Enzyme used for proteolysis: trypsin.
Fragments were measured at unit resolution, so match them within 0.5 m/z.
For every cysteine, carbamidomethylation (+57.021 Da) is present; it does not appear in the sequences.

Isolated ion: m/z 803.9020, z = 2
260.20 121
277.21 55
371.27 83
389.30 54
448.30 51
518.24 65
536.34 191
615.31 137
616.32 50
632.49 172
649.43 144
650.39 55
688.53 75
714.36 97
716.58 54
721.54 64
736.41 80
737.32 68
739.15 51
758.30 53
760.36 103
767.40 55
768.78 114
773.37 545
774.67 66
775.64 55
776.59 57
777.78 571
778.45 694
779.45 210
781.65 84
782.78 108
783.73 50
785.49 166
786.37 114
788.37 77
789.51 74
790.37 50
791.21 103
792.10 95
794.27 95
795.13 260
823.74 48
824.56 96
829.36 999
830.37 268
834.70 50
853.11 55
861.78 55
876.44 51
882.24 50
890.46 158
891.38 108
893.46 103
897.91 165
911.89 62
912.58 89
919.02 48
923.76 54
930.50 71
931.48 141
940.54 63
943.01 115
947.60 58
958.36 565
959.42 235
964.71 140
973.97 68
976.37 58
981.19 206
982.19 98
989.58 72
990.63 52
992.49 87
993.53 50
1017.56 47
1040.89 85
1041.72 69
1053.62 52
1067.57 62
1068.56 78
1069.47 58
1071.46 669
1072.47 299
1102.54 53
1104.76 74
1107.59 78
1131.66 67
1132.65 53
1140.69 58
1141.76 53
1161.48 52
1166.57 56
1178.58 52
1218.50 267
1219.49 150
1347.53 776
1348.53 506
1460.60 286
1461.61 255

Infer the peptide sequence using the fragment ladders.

With m/z 803.9020 and charge 2+, the precursor has a neutral mass of 1605.789 Da.

Take water plus a proton (19.018) as the start and read the y series from the C-terminus:
y2 260.20: +241.18 = a gap that fits K/Q + L/I (order open)
y3 389.30: +129.10 = E
y4 536.34: +147.04 = F
y5 649.43: +113.09 = L/I
y6 778.45: +129.02 = E
y7 893.46: +115.01 = D
y8 992.49: +99.03 = V
y9 1107.59: +115.10 = D
Last y ion to whole peptide (MH+): 499.21 = a gap, left open

b ladder (N-terminus first), start = proton (1.007):
b? 615.31: +614.30 = a gap, left open
b? 714.36: +99.05 = V
b? 829.36: +115.00 = D
b? 958.36: +129.00 = E
b? 1071.46: +113.10 = L/I
b? 1218.50: +147.04 = F
b? 1347.53: +129.03 = E
b? 1460.60: +113.07 = L/I
Remaining mass between the last b ion and MH+ - H2O: 128.19 = K/Q

Putting the steps together: [gap 499.21]DVDELFEL(K/Q). This is not a full sequence. Each L may be isoleucine.

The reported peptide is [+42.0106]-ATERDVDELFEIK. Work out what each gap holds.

- [+42.0106]-ATER: calculated 499.239, observed 499.21
The whole peptide comes to 1605.789 Da, against 1605.789 measured.

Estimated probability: 99%
Annotation: 829.36 (b7), 1347.53 (b11), 778.45 (y6), 1071.46 (b9), 958.36 (b8), 1348.53 (b11 13C), 1072.47 (b9 13C), 1460.60 (b12), 830.37 (b7 13C), 1218.50 (b10), 795.13 (parent-H2O^2), 1461.61 (b12 13C), 959.42 (b8 13C), 779.45 (y6 13C), 536.34 (y4), 632.49 (y10^2), 1219.49 (b10 13C), 649.43 (y5), 615.31 (b5), 260.20 (y2), 893.46 (y7), 760.36 (y6-H2O), 714.36 (b6), 992.49 (y8), 371.27 (y3-H2O), 1107.59 (y9), 518.24 (y4-H2O), 650.39 (y5 13C), 389.30 (y3), 876.44 (y7-NH3), 616.32 (b5 13C), 993.53 (y8 13C)